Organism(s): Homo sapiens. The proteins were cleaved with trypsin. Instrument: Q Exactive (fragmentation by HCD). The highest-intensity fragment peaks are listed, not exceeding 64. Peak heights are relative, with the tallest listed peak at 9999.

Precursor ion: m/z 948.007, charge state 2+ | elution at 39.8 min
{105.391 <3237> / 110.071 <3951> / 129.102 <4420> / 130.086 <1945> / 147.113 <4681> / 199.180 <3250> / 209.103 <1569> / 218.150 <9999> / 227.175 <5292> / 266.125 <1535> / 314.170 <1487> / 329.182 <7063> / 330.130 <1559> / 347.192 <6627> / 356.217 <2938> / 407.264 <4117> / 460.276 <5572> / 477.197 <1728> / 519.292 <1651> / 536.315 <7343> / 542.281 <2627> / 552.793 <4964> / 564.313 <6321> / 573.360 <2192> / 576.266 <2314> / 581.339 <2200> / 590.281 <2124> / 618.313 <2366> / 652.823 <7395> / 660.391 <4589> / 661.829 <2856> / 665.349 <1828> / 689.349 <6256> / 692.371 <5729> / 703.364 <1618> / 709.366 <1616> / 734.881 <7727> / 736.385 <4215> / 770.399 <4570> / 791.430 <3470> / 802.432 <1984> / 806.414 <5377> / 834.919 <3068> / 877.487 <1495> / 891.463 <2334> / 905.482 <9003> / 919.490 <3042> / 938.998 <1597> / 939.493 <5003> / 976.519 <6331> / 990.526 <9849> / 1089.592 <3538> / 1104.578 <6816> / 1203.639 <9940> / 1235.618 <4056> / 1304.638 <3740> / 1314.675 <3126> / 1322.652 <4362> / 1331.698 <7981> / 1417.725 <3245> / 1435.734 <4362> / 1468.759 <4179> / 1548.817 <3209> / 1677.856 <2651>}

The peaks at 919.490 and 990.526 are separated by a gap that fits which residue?
The spacing comes out at 71.036. That corresponds to alanine (A), residue mass 71.037.

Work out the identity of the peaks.
y2 218.150
y11 1203.639
y9 990.526
b8 905.482
y12 1331.698
y13^2+ 734.881
b12-18^2+ 652.823
a5 536.315
y3-18 329.182
b10 1104.578
y3 347.192
b9 976.519
b5 564.313
b6 692.371
y4 460.276
b7 806.414
b2 227.175
p-17^2+ 939.493
b10^2+ 552.793
y1 147.113
y6 660.391
y14^2+ 770.399
y1-18 129.102
b12 1322.652
b13 1435.734
y13 1468.759
b11 1235.618
H immonium 110.071
b12-18 1304.638
y10 1089.592
y7 791.430
a2 199.180
b13-18 1417.725
b14 1548.817
y12-17 1314.675
y15^2+ 834.919
y8 919.490
b3 356.217
b12^2+ 661.829
b15 1677.856
b11^2+ 618.313
y16^2+ 891.463
y5 573.360
y1-17 130.086
b13-18^2+ 709.366
p-18^2+ 938.998
AH internal 209.103
HQ internal 266.125
a8 877.487
LEA internal 314.170

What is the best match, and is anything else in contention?
ILEAHQNVAQMSLIEAK [0.99]